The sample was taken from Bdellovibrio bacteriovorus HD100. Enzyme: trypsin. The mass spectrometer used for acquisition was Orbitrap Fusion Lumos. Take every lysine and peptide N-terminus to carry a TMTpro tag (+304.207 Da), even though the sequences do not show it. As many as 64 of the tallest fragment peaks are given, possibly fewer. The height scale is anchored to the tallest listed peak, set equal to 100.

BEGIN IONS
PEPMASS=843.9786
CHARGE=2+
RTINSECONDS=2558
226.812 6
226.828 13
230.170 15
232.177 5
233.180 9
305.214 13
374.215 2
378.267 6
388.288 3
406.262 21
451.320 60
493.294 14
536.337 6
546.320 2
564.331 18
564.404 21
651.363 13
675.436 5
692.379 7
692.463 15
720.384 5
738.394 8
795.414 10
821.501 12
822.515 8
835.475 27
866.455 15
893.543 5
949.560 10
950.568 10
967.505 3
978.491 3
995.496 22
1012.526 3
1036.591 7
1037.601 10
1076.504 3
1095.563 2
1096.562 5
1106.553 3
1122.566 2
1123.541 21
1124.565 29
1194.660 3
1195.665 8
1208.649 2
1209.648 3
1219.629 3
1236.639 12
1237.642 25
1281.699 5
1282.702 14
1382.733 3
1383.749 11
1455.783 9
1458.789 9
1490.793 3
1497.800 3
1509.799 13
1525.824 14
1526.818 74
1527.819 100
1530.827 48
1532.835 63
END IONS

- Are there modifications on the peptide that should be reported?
  Negative.

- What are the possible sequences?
  TSASSGAEQIK
How sure: confident, 99%

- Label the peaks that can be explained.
  y1 (451.320), y2 (564.404), y3 (692.463), y4 (821.501), y6 (949.560), y7 (1036.591), y9 (1194.660), y10 (1281.699), b1 (406.262), b2 (493.294), b3 (564.331), b4 (651.363), b5 (738.394), b6 (795.414), b7 (866.455), b8 (995.496), b10 (1236.639), y3-NH3 (675.436), b3-H2O (546.320), b5-H2O (720.384), a1 (378.267), a3 (536.337), a8 (967.505), a10 (1208.649), intact tag (305.214), y6 M+1 (950.568), a10 M+1 (1209.648)

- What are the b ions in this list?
  b1, b2, b3, b4, b5, b6, b7, b8 and b10.

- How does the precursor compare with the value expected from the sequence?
  A theoretical m/z of 843.9795 puts the error at -1.1 ppm.